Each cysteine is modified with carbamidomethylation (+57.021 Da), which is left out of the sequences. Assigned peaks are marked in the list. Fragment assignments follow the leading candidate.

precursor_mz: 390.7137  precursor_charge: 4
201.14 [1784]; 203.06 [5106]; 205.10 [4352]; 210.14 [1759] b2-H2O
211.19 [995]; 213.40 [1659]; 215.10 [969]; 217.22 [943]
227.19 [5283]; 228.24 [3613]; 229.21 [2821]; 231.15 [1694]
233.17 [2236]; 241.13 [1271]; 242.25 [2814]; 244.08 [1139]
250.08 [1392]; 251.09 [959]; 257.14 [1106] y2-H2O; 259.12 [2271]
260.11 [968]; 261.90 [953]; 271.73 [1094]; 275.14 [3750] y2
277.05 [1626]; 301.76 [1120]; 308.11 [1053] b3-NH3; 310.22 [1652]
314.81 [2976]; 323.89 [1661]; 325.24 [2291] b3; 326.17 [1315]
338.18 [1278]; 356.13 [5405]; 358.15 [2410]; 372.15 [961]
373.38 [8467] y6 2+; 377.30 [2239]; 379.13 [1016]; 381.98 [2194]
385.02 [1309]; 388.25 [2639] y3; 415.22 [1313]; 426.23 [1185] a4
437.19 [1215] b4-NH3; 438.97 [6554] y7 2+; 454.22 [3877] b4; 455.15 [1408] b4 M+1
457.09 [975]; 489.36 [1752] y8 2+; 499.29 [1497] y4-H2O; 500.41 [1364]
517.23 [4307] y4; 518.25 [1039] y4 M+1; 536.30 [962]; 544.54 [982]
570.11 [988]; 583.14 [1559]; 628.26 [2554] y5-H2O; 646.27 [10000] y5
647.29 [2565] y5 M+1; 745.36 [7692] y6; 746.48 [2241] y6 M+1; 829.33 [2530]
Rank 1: KVPEETMVEELKK
Reliability: 0.99
Other possibilities: none
Monoisotopic mass: 1558.8276 Da; Cleavages seen: 9 of 12; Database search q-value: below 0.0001; From protein: 4-hydroxy-3-methylbut-2-en-1-yl diphosphate synthase (flavodoxin) (ispG, P54482); Position in protein: 338-350

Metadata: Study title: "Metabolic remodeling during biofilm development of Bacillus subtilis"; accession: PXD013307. Sampled organism(s): Bacillus subtilis subsp. subtilis NCIB 3610 = ATCC 6051 = DSM 10. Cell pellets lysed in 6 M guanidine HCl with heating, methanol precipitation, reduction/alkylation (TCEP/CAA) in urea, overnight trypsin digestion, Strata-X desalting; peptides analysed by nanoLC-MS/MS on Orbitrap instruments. Digest: trypsin. Fragmented using HCD. MS2 resolution: low (0.5 m/z tolerance).